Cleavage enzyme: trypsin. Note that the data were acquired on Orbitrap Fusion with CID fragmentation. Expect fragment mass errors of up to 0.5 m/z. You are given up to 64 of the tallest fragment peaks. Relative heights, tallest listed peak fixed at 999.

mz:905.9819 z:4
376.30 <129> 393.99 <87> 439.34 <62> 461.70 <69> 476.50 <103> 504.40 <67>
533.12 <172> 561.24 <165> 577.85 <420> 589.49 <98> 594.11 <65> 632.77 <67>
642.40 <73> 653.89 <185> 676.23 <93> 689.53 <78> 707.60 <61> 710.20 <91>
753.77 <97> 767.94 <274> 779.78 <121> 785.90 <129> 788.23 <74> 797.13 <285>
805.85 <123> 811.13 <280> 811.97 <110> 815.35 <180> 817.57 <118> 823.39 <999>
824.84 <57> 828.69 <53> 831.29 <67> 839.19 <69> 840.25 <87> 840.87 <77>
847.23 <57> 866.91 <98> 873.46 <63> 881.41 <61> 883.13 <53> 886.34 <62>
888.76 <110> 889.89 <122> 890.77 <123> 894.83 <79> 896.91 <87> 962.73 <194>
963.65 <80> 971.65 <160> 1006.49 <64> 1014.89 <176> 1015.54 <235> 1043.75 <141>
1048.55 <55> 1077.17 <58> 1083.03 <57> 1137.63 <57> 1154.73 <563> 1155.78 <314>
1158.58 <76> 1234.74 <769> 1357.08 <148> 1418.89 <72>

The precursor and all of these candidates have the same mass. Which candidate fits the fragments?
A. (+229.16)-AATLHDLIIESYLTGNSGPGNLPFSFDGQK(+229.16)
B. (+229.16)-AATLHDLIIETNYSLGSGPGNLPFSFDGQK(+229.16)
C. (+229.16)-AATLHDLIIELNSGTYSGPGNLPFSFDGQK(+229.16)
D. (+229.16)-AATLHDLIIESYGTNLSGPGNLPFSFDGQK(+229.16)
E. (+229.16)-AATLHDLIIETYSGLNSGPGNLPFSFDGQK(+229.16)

Choose C, (+229.16)-AATLHDLIIELNSGTYSGPGNLPFSFDGQK(+229.16). Matched b and y ions: 19 for A, 19 for B, 22 for C, 19 for D and 19 for E.

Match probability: 99%
Peak labels: y_1 (376.30); b_7^2+ (476.50); y_2 (504.40); b_8^2+ (533.12); y_3 (561.24); y_8^2+ (577.85); b_9^2+ (589.49); b_10^2+ (653.89); y_4 (676.23); y_13^2+ (797.13); b_13^2+ (811.13); y_5 (823.39); b_15^2+ (889.89); b_16-18^2+ (962.73); b_16^2+ (971.65); b_17^2+ (1015.54); b_18^2+ (1043.75); b_19-18^2+ (1083.03); y_8-17 (1137.63); y_8 (1154.73); y_8 isotope (1155.78)